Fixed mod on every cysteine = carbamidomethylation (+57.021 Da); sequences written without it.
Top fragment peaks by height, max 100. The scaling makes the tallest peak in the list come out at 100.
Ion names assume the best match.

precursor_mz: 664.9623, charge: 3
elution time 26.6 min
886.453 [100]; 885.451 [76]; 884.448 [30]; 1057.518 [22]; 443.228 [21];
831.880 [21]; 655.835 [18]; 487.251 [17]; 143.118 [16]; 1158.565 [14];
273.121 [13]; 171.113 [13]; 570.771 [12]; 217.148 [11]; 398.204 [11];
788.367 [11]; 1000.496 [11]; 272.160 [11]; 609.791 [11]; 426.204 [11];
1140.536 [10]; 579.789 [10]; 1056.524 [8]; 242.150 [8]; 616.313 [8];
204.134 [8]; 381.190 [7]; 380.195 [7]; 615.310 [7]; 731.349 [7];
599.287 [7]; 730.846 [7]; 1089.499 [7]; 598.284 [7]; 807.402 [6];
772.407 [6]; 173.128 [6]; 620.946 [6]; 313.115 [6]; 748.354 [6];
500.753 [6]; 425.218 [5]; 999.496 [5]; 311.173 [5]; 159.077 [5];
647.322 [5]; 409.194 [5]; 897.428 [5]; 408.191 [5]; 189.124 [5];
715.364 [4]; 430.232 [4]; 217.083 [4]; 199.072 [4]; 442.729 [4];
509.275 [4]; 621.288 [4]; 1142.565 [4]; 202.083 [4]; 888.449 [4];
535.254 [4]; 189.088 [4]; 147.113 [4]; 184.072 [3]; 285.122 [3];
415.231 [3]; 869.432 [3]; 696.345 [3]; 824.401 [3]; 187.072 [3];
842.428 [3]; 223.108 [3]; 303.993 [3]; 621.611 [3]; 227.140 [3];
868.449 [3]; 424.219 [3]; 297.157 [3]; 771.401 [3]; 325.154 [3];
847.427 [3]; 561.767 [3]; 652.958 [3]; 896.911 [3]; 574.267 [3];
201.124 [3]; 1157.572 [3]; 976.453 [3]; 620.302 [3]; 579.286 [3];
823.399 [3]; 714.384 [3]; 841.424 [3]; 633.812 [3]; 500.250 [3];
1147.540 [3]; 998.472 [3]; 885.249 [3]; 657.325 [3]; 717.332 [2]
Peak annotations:
147.113 y1 +K
748.354 y7
847.427 y8 +V
424.219 y8++
976.453 y9 +E
1147.540 y11 +NG
574.267 y11++
609.791 y12++ +A
730.846 y14++ +EL
788.367 y15++ +D
831.880 y16++ +S
202.083 b3 +GGS
616.313 y5-H2O
657.325 y13-H2O++
184.072 b3-H2O
313.115 b4-H2O
731.349 y14++ iso1
Peptide: GGSESDELANGEVGGDRSEK
Confidence in the match: 0.90
PTMs: none
Formula: C77H125N25O37
Calculated mass: 1991.8668 Da
Bond coverage: 10 of 19
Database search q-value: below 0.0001
Stretches of unproven order: G1-S3, E7-L8, N10-G11, G14-E19

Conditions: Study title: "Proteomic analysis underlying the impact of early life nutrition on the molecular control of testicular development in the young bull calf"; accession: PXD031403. The material is from Bos taurus. Conditions of this sample: material: testes parenchyma. Digested with trypsin. MS2 spectra: HCD, acquired on Q Exactive.